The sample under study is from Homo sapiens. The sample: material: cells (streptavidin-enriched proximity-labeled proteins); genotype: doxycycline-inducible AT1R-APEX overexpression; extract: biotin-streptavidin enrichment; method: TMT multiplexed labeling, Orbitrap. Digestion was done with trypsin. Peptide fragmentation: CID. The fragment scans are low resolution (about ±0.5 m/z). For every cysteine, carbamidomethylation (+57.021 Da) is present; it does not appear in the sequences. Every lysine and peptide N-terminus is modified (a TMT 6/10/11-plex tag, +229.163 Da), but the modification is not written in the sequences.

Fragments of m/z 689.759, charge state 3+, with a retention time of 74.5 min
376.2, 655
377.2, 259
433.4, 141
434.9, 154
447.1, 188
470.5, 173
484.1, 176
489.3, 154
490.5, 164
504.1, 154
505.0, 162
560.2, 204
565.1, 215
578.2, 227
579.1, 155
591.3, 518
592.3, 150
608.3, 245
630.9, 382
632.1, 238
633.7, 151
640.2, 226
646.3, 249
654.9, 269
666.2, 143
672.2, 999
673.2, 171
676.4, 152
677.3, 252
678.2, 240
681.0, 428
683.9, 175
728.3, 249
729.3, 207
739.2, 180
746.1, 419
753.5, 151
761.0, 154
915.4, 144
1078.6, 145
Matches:
* ILALLDALSTVHSQK 99%
Elemental formula: C88[13C]8H165N21[15N]2O26
Explained intensity: 27%
Bond coverage: 7 of 14
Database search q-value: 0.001
Measured neutral mass: 2066.255 Da
Order not fixed by the main ion series: I1-L4, D6-A7, L8-V11
Annotation: y1 (376.2) | y3 (591.3) | y4 (728.3) | b4 (640.2) | y8^2 (565.1) | b12^2 (739.2) | prec-H2O^3 (683.9) | y2 (504.1) | b5 (753.5) | y3 M+1 (592.3)